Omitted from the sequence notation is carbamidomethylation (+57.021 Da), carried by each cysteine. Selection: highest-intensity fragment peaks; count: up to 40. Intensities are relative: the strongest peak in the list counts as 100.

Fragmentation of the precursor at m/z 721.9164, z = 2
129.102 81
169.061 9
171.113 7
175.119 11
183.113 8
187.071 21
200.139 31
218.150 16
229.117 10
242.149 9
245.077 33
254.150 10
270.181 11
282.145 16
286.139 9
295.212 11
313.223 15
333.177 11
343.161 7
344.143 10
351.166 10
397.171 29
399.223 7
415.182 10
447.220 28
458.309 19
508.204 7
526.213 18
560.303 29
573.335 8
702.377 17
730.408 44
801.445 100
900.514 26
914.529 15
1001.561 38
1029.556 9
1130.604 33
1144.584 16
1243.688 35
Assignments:
801.445: y7
1001.561: y9
1243.688: y11
245.077: ED internal
1130.604: y10
200.139: b2
458.309: y4
702.377: y6
313.223: b3
914.529: y8
175.119: y1
295.212: b3-H2O
229.117: VE internal
344.143: VED internal
573.335: y5
183.113: b2-NH3
399.223: DLVA internal
171.113: VA internal
Peptide: AKLESLVEDLVAR
ID confidence: 0.99
Elemental formula: C63H111N17O21
Monoisotopic mass: 1441.8140 Da
Precursor error: +2.9 ppm
Share of listed intensity explained: 49%
Neutral mass: 1441.818 Da
Residues the ladder does not order: A1-K2, L10-A12

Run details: Protein cleavage by trypsin. Mass spectrometer: Q Exactive HF. Fragmentation method: HCD.